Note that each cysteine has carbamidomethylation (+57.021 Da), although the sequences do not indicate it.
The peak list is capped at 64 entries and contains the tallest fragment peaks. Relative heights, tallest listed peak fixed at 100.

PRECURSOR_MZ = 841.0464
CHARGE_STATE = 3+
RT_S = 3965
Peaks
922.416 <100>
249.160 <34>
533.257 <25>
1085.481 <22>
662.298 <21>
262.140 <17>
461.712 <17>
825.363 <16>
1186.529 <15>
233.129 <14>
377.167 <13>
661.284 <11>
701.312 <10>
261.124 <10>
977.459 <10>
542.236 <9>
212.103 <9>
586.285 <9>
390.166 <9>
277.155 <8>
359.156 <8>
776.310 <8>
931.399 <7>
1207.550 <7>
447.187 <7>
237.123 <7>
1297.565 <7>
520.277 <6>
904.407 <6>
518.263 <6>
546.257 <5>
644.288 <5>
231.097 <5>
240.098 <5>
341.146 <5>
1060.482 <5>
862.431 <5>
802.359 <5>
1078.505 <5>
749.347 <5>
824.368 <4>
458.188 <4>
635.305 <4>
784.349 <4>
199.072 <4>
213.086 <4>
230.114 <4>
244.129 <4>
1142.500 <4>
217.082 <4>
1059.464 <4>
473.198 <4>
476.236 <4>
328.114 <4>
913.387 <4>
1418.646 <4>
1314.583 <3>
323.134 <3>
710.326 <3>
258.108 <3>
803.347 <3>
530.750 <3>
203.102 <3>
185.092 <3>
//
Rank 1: YIKDN[Deamidated]GGIDTEQTYPYEGVDDK
Certainty: 0.98
Modified residues: deamidation on N5
Chemical formula: C110H161N25O43
Matched intensity: 80%
Bonds covered: 17 of 21
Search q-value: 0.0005
Protein's organism: Bombyx mori
Measured neutral mass: 2520.117 Da
Order taken from the database: Y1-I2, K3-D4, D21-K22
Ions assigned:
262.140,y2
377.167,y3
476.236,y4
533.257,y5
662.298,y6
825.363,y7
922.416,y8
461.712,y8²⁺
1085.481,y9
1186.529,y10
1314.583,y11
277.155,b2
520.277,b4
635.305,b5
749.347,b7
862.431,b8
977.459,b9
1078.505,b10
1207.550,b11
244.129,y2-H2O
359.156,y3-H2O
644.288,y6-H2O
904.407,y8-H2O
1297.565,y11-NH3
530.750,b10-H2O²⁺
1418.646,b13-H2O
249.160,a2
199.072,int. DT-H2O
203.102,int. TE-CO
212.103,int. QT-H2O
213.086,int. TE-H2O
217.082,int. DT
230.114,int. QT
231.097,int. TE
233.129,int. YP-CO
240.098,int. EQ-H2O
258.108,int. EQ
261.124,int. YP
390.166,int. PYE
447.187,int. PYEG
546.257,int. PYEGV
661.284,int. PYEGVD

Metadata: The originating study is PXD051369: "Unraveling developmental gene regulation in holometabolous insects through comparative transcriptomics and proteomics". The sample was taken from Bombyx mori. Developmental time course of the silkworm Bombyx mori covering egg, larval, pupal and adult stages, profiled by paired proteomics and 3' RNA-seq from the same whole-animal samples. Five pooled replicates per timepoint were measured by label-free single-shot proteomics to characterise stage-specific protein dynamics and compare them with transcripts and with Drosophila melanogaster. Experimental condition: material: whole animal; time: egg, freshly laid (white); stage: egg. Proteolytic enzyme: trypsin. The measurements used Orbitrap Exploris 480 as the mass spectrometer and HCD for fragmentation.